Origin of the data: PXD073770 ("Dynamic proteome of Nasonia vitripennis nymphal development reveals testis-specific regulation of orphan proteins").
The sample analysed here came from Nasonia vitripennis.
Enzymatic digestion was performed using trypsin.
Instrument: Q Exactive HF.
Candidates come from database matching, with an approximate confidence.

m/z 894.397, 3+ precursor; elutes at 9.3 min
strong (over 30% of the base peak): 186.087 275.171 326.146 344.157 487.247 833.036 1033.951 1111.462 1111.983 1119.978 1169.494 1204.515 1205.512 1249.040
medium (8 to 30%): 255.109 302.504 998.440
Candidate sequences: {"NASAVNESNQNKENHADNEQPDQK": "90%"}
Mods: none
Chemical formula: C105H165N37O46
Backbone bonds with an ion: 7 of 23
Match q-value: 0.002
From protein: RRM domain-containing protein (A0A7M7Q1L4)
Organism: Nasonia vitripennis
Observed mass: 2680.169 Da
Order not shown by the fragments: N1-A2, S3-A4, N6-E7, S8-E19, P21-D22, Q23-K24
Assignments: b2 at 186.087, b3-H2O at 255.109, y2 at 275.171, b4-H2O at 326.146, b4 at 344.157, y4 at 487.247, y17 2+ at 998.440, b19 2+ at 1033.951, b11-H2O at 1111.462, y19 2+ at 1119.978